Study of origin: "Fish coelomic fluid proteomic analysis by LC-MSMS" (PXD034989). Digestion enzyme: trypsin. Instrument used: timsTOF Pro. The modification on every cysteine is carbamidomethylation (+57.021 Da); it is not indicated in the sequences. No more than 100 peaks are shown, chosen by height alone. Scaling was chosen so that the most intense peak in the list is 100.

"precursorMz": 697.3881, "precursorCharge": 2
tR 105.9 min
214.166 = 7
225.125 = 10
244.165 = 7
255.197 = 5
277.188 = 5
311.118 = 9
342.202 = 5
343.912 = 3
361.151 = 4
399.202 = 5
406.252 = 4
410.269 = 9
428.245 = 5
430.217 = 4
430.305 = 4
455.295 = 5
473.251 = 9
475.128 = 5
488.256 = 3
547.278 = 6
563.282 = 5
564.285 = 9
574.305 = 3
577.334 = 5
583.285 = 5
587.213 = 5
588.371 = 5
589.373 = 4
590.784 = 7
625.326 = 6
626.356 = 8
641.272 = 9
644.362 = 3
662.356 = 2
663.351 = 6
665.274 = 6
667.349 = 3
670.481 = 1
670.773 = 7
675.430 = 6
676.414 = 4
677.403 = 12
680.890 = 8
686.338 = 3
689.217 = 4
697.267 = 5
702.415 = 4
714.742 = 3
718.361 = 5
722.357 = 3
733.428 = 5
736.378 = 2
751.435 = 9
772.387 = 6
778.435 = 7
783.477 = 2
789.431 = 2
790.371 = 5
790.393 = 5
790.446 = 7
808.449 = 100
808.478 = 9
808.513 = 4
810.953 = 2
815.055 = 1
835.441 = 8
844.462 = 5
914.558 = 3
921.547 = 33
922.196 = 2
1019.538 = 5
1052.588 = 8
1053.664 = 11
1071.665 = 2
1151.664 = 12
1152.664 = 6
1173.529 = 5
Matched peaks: 808.449 y8+ | 921.547 y9+ | 1151.664 y11+ | 225.125 b2-H2O+ | 751.435 y7+ | 473.251 b4+ | 1052.588 y10+ | 790.446 y8-H2O+ | 1152.664 y11+ 13C | 625.326 b6-H2O+ | 342.202 b3+ | 733.428 y7-H2O+ | 588.371 y6+ | 430.305 y4+
ID: EIVMLGYGTLVAK
Certainty: 99%
Other possibilities: none
Theoretical neutral mass: 1392.7687 Da | Bond coverage: 7 of 12 | Measured neutral mass: 1392.762 Da